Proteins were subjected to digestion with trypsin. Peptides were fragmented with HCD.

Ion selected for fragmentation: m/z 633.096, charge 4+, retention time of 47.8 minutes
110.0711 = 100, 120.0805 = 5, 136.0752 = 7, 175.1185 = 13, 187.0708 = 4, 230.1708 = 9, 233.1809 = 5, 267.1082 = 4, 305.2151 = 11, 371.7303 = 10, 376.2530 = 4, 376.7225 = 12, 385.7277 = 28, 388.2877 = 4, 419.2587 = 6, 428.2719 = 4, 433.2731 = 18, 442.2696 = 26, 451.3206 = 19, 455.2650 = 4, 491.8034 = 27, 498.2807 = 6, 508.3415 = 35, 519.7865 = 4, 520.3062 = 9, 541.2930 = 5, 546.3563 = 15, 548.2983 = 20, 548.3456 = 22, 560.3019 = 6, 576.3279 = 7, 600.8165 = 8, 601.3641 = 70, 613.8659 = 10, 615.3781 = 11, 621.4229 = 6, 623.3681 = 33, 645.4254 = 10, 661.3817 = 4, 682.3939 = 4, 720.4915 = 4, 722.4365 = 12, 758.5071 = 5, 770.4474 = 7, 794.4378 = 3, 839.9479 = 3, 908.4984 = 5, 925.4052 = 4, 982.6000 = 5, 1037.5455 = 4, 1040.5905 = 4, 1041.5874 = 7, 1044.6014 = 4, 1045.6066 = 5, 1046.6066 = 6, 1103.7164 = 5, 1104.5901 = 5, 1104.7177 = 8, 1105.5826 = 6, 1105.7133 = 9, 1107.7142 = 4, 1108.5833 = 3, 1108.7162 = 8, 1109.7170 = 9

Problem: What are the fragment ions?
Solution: immonium H (110.0711) | internal-EG (187.0708) | internal-HE (267.1082) | intact tag (305.2151) | b4-H2O 2+ (376.7225) | b4 2+ (385.7277) | b1 (433.2731) | b5 2+ (442.2696) | y1 (451.3206) | b9 3+ (455.2650) | b6 2+ (491.8034) | b10 3+ (498.2807) | y2 (508.3415) | b11 3+ (541.2930) | b2 (546.3563) | b7 2+ (548.3456) | b12 3+ (560.3019) | b8 2+ (613.8659) | b3-H2O (615.3781) | y3 (623.3681) | b9 2+ (682.3939) | y4 (722.4365) | b4 (770.4474) | b12 2+ (839.9479) | y6 (908.4984) | b6 (982.6000) | y7 (1037.5455)

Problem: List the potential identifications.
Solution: [TMTpro]-QISHLVIMHEEGEVDGK[TMTpro]
Certainty: 0.99

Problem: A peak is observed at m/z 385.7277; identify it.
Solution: m/z 385.7277 = b4 2+; the first 4 residues (QISH), charge 2+.

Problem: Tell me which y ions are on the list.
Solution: y1, y2, y3, y4, y6 and y7.

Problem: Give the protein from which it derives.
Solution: Vinculin (VCL, P18206), residues 19 to 35.

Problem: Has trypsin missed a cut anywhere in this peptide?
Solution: Zero missed sites.